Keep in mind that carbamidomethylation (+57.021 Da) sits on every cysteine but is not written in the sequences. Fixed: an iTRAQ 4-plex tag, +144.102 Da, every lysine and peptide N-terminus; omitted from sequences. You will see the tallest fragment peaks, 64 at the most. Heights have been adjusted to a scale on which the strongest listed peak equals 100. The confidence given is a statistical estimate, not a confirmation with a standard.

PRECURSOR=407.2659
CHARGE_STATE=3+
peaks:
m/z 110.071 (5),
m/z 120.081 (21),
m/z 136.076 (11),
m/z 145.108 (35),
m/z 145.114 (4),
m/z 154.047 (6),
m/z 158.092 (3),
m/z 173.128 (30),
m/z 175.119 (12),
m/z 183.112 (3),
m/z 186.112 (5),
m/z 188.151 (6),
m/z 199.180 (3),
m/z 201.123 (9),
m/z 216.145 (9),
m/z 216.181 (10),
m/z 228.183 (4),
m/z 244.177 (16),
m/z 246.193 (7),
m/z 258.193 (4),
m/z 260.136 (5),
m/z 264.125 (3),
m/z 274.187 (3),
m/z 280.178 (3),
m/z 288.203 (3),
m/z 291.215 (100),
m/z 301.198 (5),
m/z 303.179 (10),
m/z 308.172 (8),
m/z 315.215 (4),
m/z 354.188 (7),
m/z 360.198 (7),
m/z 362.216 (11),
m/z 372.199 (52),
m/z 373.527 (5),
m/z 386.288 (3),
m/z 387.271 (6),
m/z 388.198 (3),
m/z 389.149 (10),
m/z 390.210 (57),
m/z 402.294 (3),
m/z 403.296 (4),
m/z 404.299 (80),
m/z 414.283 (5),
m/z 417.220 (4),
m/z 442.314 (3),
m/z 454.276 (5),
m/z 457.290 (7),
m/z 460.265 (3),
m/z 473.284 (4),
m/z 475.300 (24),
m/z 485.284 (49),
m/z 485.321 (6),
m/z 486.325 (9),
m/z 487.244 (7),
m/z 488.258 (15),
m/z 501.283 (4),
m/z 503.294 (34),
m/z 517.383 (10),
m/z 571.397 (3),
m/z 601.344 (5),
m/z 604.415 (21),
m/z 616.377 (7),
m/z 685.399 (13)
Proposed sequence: ASSLISLLK, 0.99
Chemical formula: C50[13C]6H102N12[15N]2O15
Calculated monoisotopic mass: 1218.7791 Da
Precursor error: -2.7 ppm
Explained intensity: 69%
Bonds covered: 8 of 8
Protein's organism: Mus musculus
Observed mass: 1218.776 Da
Stretches of unproven order: none
Assignments: 291.215 -> y1 +K | 404.299 -> y2 +L | 517.383 -> y3 +L | 604.415 -> y4 +S | 216.145 -> b1 +A | 303.179 -> b2 +S | 390.210 -> b3 +S | 503.294 -> b4 +L | 616.377 -> b5 +I | 274.187 -> y1-NH3 | 386.288 -> y2-H2O | 387.271 -> y2-NH3 | 372.199 -> b3-H2O | 485.284 -> b4-H2O | 685.399 -> b6-H2O | 188.151 -> a1 | 362.216 -> a3 | 475.300 -> a4 | 173.128 -> int. SL-CO | 183.112 -> int. SL-H2O | 201.123 -> int. SL | 145.108 -> intact tag

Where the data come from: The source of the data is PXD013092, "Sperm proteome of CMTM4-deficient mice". Sample from Mus musculus. Sample details: material: sperm; itraq mix: Cmtm4 knockout and wild type. Digested with trypsin. These spectra were measured on Q Exactive.